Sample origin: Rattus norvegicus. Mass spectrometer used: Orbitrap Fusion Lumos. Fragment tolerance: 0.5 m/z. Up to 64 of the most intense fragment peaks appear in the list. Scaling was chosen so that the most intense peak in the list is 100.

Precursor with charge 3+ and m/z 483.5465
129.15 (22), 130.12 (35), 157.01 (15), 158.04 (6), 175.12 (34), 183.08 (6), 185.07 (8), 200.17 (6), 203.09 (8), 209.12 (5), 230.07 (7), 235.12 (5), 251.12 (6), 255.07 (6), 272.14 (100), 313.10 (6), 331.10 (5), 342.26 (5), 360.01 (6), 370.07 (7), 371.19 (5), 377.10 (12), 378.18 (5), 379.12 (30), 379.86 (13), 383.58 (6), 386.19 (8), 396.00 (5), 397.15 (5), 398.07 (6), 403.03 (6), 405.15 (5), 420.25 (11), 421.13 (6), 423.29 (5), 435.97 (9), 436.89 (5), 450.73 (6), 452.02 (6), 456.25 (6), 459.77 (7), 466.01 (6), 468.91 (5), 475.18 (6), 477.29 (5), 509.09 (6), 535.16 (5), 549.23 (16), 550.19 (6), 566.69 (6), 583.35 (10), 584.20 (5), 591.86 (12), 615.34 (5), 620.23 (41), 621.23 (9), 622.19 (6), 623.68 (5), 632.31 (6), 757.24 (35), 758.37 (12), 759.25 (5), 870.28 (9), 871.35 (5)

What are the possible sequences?
TTNDM(+15.99)IHAENMR - very high

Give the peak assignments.
* 620.23 = y5
* 757.24 = y6
* 175.12 = y1
* 379.12 = y6^2+
* 549.23 = y4
* 157.01 = y1-18
* 758.37 = y6 isotope
* 420.25 = y3
* 621.23 = y5 isotope
* 435.97 = y7^2+
* 870.28 = y7
* 185.07 = b2-18
* 203.09 = b2
* 566.69 = y9^2+
* 550.19 = y4 isotope
* 450.73 = b8^2+
* 871.35 = y7 isotope

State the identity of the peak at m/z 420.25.
The peak at m/z 420.25 is the ion y3, which here means the last 3 residues (NMR), charge 1+.

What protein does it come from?
Moesin (Msn, O35763), residues 539 to 550.

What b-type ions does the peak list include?
b2 and b8.

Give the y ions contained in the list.
y1, y3, y4, y5, y6, y7 and y9.